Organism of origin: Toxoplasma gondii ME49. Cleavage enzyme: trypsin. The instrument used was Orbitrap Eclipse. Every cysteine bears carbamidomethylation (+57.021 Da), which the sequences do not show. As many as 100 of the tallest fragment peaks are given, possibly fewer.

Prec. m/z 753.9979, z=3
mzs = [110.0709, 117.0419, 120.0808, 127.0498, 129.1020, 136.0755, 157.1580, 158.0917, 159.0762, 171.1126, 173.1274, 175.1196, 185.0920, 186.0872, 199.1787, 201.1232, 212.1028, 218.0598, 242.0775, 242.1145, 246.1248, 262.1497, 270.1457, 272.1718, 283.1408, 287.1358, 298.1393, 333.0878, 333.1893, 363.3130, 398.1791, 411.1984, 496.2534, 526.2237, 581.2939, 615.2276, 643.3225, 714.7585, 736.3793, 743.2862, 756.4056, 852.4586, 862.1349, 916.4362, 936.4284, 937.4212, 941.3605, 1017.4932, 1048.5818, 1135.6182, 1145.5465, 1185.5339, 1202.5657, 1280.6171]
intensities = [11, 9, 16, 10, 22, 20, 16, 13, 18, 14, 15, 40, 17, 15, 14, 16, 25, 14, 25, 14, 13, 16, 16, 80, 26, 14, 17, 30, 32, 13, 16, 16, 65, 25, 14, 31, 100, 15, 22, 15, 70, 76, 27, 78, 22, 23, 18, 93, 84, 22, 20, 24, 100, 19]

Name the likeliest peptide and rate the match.
GCDPNAQDTVGQTCLFYASR [very high]

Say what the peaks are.
175.1196 is y1+, 262.1497 is y2+, 333.1893 is y3+, 496.2534 is y4+, 643.3225 is y5+, 756.4056 is y6+, 916.4362 is y7+, 1017.4932 is y8+, 1145.5465 is y9+, 1202.5657 is y10+, 218.0598 is b2+, 333.0878 is b3+, 615.2276 is b6+, 743.2862 is b7+, 158.0917 is y1-NH3+, 1185.5339 is y10-NH3+, 159.0762 is int AS, 173.1274 is int TV-CO, 186.0872 is int NA, 201.1232 is int TV, 212.1028 is int PN, 283.1408 is int PNA, 287.1358 is int GQT, 411.1984 is int PNAQ, 526.2237 is int PNAQD, 120.0808 is immonium F, 136.0755 is immonium Y

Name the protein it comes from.
Bromodomain-containing protein (TGME49_263580, S8F505), residues 181 to 200.

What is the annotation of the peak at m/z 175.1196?
The identity of the m/z 175.1196 peak is y1+: the last residue (R), charge 1+.

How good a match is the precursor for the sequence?
Calculated m/z: 753.9968; error: +1.5 ppm.